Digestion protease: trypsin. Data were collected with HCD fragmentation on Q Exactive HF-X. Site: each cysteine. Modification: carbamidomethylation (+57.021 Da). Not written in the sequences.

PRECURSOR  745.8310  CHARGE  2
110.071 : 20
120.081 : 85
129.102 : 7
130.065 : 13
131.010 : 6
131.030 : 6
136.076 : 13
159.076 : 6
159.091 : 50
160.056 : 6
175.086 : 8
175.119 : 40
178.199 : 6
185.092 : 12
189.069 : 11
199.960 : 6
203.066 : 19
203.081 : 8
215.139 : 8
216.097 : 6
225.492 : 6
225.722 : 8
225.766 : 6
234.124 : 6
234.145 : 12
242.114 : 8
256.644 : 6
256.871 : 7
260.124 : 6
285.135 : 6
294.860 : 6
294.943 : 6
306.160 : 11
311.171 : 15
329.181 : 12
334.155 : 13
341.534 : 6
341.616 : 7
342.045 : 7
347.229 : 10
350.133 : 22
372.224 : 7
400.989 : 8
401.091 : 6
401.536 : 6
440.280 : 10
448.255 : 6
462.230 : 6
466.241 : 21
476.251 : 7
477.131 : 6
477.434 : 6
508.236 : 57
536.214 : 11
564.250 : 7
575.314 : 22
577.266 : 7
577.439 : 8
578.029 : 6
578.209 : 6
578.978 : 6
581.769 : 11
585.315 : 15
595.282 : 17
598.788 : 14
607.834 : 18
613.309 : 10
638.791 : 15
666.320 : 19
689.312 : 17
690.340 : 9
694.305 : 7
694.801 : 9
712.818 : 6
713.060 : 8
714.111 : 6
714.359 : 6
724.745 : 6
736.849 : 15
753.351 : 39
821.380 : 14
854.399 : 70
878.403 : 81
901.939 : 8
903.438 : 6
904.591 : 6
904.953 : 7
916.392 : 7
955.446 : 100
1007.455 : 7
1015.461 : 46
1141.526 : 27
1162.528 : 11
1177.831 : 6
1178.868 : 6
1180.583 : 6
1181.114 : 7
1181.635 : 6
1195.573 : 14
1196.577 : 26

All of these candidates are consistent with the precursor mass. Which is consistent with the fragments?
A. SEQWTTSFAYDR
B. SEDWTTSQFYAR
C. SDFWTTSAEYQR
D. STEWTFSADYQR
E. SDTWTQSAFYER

Best fit: C

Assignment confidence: 0.99
Identified fragments:
175.119 → y1
466.241 → y3
595.282 → y4
666.320 → y5
753.351 → y6
854.399 → y7
955.446 → y8
1141.526 → y9
203.066 → b2
350.133 → b3
536.214 → b4
242.114 → int(TSA-H2O)
260.124 → int(TSA)
120.081 → imm(F)
136.076 → imm(Y)
159.091 → imm(W)